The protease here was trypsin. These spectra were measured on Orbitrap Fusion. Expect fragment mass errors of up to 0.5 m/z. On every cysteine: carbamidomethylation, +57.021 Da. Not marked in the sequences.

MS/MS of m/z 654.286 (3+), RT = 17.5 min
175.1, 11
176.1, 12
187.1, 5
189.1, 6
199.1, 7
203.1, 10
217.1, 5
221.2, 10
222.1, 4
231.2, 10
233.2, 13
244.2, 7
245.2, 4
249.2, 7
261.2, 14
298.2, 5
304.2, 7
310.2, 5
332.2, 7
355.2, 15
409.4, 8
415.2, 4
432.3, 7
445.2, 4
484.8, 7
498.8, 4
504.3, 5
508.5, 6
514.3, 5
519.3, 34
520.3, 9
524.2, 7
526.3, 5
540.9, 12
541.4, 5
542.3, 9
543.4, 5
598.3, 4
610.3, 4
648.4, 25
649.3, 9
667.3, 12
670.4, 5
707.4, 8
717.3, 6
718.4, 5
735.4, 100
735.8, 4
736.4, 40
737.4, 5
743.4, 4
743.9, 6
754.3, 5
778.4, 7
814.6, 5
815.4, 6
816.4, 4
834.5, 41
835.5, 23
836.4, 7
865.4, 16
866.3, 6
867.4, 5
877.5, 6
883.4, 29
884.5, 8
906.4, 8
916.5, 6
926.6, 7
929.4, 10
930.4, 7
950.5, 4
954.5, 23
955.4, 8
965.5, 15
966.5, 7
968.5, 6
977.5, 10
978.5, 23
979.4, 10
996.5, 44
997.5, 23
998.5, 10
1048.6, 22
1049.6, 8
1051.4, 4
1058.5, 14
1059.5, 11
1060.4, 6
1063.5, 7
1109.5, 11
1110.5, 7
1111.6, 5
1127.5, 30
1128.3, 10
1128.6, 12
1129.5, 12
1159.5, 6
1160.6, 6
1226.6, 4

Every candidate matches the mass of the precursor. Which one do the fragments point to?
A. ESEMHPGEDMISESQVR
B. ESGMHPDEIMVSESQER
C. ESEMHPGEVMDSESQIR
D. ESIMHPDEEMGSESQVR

Final answer: B, ESGMHPDEIMVSESQER. Matched b and y ions by option: 6 for A, 18 for B, 8 for C and 7 for D.

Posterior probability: 0.99
Ions assigned:
mz,ion
175.1,y(1)
189.1,a(2)
199.1,b(2)-H2O
203.1,b(4)++
217.1,b(2)
304.2,y(2)
415.2,y(3)-NH3
432.3,y(3)
498.8,b(9)++
519.3,y(4)
520.3,y(4) isotope
524.2,b(5)-H2O
542.3,b(5)
648.4,y(5)
649.3,y(5) isotope
717.3,y(6)-H2O
735.4,y(6)
754.3,b(7)
834.5,y(7)
835.5,y(7) isotope
865.4,b(8)-H2O
866.3,b(8)-H2O isotope
883.4,b(8)
884.5,b(8) isotope
916.5,y(16)++
965.5,y(8)
966.5,y(8) isotope
978.5,b(9)-H2O
979.4,b(9)-H2O isotope
996.5,b(9)
997.5,b(9) isotope
1109.5,b(10)-H2O
1110.5,b(10)-H2O isotope
1127.5,b(10)
1226.6,b(11)